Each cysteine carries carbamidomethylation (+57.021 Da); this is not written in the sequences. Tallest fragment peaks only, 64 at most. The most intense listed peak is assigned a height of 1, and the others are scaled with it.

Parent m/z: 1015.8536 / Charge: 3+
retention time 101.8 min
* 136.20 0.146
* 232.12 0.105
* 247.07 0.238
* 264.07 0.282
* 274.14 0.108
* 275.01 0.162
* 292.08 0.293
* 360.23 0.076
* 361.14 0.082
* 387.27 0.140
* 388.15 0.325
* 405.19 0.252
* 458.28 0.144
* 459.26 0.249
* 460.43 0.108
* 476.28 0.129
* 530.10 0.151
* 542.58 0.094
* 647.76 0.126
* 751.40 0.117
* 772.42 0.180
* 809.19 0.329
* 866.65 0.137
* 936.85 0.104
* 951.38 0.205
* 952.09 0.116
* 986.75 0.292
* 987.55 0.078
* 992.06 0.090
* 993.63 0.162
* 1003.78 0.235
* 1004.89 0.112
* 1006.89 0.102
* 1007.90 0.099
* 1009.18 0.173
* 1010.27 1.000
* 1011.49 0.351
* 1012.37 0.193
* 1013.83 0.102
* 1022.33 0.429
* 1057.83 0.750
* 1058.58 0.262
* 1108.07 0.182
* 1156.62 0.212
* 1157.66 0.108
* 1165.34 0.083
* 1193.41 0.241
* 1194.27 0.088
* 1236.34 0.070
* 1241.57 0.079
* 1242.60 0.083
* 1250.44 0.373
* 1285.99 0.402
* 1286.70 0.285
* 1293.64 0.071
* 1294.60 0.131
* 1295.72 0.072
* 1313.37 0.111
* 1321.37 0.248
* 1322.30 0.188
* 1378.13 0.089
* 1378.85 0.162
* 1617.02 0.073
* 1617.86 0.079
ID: QYLAANGDVAAAGLNPLLHYLEYGAVEGR 99%
Mods: none | Theoretical neutral mass: 3044.5356 Da | Explained intensity: 61% | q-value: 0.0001 | Precursor neutral mass: 3044.539 Da
Peak labels: 232.12 [y2], 361.14 [y3], 751.40 [y7], 993.63 [y9], 1156.62 [y10], 1617.02 [y14], 809.19 [y14^2], 951.38 [y17^2], 986.75 [y18^2], 1022.33 [y19^2], 1057.83 [y20^2], 1193.41 [y23^2], 1250.44 [y24^2], 1285.99 [y25^2], 1321.37 [y26^2], 1378.13 [y27^2], 292.08 [b2], 405.19 [b3], 476.28 [b4], 387.27 [b3-18], 388.15 [b3-17], 458.28 [b4-18], 459.26 [b4-17], 264.07 [a2], 274.14 [b2-18 or b5^2], 936.85 [b19-18^2 or b19-17^2], 1010.27 [prec-18^3], 136.20 [imm Y], 1157.66 [y10+i], 1617.86 [y14+i]

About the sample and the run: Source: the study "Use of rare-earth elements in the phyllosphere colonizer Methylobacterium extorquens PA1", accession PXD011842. Biological source: Methylorubrum extorquens PA1. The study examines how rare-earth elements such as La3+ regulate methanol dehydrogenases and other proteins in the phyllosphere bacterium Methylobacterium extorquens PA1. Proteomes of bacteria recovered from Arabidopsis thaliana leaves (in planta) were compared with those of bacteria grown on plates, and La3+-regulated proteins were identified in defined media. Sample conditions: strain: PA1; material: bacterial cells; setting: in planta (Arabidopsis thaliana phyllosphere). Peptides were produced with trypsin as the protease. Instrument: Orbitrap Fusion, HCD. Fragment m/z values are accurate only to about 0.5.